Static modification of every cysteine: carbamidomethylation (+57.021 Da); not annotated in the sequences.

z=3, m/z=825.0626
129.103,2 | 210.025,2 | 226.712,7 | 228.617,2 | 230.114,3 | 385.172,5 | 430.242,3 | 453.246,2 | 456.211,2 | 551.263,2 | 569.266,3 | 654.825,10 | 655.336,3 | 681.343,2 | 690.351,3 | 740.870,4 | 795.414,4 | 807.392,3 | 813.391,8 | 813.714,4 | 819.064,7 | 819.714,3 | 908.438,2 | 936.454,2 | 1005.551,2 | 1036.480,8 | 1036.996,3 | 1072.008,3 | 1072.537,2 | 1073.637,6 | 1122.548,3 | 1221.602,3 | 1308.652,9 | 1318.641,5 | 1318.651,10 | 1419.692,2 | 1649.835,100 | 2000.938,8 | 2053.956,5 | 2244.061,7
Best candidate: QTTAAELDSHTPALEQQTTSSEK, probability 0.90
Modified residues: none | Calculated mass: 2472.1616 Da | Precursor mass error: +1.8 ppm | Share of listed intensity explained: 32% | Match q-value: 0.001 | Protein: Methylcytosine dioxygenase TET2 (TET2, Q6N021) | Protein's organism: Homo sapiens
Fragment ions:
mz,ion
129.103,y1-H2O
230.114,b2
385.172,b4-NH3
456.211,b5-NH3
551.263,y5
569.266,b11-H2O++
813.391,y15-H2O++
819.064,prec-H2O+++
908.438,y8
936.454,y17++
1036.480,y19++
1072.008,y20++
1122.548,y21++
1221.602,y11
1318.651,y12
1419.692,y13
2000.938,y18
2053.956,y19-H2O
2244.061,y21

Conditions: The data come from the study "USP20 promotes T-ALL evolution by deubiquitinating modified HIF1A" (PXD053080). organism=Homo sapiens. The peptides come from proteins digested with trypsin. Analysis was carried out on Orbitrap Exploris 480. Fragment peaks have been charge-reduced to 1+ wherever their charge could be determined.